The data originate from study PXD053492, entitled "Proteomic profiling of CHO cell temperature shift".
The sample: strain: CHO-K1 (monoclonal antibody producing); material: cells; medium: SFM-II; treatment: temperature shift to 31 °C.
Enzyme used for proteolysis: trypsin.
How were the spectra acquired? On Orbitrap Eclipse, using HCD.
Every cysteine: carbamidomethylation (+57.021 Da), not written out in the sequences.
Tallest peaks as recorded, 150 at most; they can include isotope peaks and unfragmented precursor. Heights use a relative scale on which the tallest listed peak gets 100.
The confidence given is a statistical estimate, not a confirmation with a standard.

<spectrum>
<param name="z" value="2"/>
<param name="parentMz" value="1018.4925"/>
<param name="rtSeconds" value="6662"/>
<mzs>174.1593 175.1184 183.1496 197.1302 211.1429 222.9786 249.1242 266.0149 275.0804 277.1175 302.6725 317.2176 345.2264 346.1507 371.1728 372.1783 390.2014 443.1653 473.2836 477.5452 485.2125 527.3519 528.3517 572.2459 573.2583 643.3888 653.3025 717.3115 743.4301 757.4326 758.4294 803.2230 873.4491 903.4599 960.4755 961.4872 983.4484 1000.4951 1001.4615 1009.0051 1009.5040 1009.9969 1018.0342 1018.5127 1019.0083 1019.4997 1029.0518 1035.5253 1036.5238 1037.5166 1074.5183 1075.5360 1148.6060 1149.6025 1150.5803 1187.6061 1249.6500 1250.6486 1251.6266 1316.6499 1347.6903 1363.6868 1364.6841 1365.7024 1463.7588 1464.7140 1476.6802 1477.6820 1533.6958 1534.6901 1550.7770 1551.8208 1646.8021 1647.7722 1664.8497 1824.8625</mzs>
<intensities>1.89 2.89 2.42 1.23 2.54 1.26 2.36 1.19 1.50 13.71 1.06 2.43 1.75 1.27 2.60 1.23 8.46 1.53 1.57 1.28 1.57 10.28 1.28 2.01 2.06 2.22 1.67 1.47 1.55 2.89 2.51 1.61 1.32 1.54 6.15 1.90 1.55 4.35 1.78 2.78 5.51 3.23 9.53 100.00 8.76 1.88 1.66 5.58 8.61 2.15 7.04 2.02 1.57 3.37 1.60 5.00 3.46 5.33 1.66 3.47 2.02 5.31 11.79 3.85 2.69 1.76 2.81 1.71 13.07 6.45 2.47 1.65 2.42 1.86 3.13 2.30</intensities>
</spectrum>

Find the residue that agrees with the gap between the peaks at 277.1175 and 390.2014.
Taking the difference yields 113.0839, in agreement with leucine or isoleucine (L/I), residue mass 113.0841.

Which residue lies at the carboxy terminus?
Lysine [K].

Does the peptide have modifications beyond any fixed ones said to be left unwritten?
The answer is no.

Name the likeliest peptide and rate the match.
FELLGCELNGCSEPLGLK
Confidence: very strong

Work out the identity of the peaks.
mz,ion
277.1175,b(2)
1533.6958,y(14)
527.3519,y(5)
390.2014,b(3)
1074.5183,y(10)
1534.6901,y(14) 13C
960.4755,y(9)
1187.6061,y(11)
1316.6499,y(12)
1476.6802,y(13)
211.1429,int(PL)
317.2176,y(3)
183.1496,int(PL-CO)
1646.8021,y(15)
249.1242,a(2)
961.4872,y(9) 13C
1477.6820,y(13) 13C
743.4301,y(7)
903.4599,y(8)
528.3517,y(5) 13C

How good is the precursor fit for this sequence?
Calculation gives m/z 1018.4950, hence an error of -2.5 ppm.

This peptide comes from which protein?
Lactadherin isoform X5 (Mfge8, A0A9J7JJT4), residues 325 to 342.